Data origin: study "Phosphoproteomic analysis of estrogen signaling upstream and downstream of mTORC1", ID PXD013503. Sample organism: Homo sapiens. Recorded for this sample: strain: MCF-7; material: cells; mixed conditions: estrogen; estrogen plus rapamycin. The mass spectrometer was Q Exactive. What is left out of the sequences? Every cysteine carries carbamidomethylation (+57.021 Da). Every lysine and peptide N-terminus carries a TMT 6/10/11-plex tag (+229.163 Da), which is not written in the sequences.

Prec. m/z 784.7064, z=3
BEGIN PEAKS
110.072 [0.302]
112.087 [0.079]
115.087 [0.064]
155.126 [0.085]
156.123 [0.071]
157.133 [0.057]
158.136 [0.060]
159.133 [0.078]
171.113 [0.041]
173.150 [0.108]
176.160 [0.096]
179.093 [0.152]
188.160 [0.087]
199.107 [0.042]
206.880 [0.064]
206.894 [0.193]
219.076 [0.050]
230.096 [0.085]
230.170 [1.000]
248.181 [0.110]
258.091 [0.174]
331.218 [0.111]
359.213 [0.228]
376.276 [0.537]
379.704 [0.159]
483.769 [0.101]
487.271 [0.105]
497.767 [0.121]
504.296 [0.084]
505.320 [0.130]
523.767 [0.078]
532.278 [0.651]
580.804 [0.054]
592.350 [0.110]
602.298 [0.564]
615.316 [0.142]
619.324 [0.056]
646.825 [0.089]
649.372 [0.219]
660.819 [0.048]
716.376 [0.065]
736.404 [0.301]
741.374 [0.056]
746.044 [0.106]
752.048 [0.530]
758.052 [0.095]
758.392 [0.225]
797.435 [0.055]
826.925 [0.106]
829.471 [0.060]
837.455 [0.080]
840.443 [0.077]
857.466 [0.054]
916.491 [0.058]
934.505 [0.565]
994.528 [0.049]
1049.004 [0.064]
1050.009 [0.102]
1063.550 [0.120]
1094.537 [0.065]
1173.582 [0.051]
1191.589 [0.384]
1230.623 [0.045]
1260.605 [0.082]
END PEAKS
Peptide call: EQDRVHS[Phospho]PCPTSGSEK
ID confidence: almost certain
Chemical formula: C88[13C]8H157N26[15N]2O36PS
Calculated monoisotopic mass: 2351.0983 Da
Intensity explained: 76%
Cleavages seen: 15 of 15
Protein's organism: Homo sapiens
Order not shown by the fragments: none
Peaks accounted for:
BEGIN PEAKS
110.072 [0.302] Imm-H
112.087 [0.079] Imm-R-NH3
115.087 [0.064] n/a
155.126 [0.085] n/a
156.123 [0.071] n/a
157.133 [0.057] n/a
158.136 [0.060] n/a
159.133 [0.078] n/a
171.113 [0.041] PT-CO internal
173.150 [0.108] n/a
176.160 [0.096] n/a
179.093 [0.152] n/a
188.160 [0.087] n/a
199.107 [0.042] PT internal
206.880 [0.064] n/a
206.894 [0.193] n/a
219.076 [0.050] n/a
230.096 [0.085] PC-CO internal
230.170 [1.000] cleaved tag
248.181 [0.110] n/a
258.091 [0.174] PC internal
331.218 [0.111] a1
359.213 [0.228] b1
376.276 [0.537] y1
379.704 [0.159] b4^2+
483.769 [0.101] n/a
487.271 [0.105] b2
497.767 [0.121] b6^2+
504.296 [0.084] n/a
505.320 [0.130] y2
523.767 [0.078] n/a
532.278 [0.651] b7-H3PO4^2+
580.804 [0.054] b8-H3PO4^2+
592.350 [0.110] y3
602.298 [0.564] b3
615.316 [0.142] n/a
619.324 [0.056] n/a
646.825 [0.089] n/a
649.372 [0.219] y4
660.819 [0.048] b9-H3PO4^2+
716.376 [0.065] n/a
736.404 [0.301] y5
741.374 [0.056] b4-NH3
746.044 [0.106] n/a
752.048 [0.530] precursor-H3PO4^3+
758.052 [0.095] n/a
758.392 [0.225] b4
797.435 [0.055] n/a
826.925 [0.106] y13-H3PO4^2+
829.471 [0.060] a5
837.455 [0.080] y6
840.443 [0.077] b5-NH3
857.466 [0.054] b5
916.491 [0.058] y7-H2O
934.505 [0.565] y7
994.528 [0.049] b6
1049.004 [0.064] n/a
1050.009 [0.102] n/a
1063.550 [0.120] b7-H3PO4
1094.537 [0.065] y8
1173.582 [0.051] y9-H2O
1191.589 [0.384] y9
1230.623 [0.045] n/a
1260.605 [0.082] y10-H3PO4
END PEAKS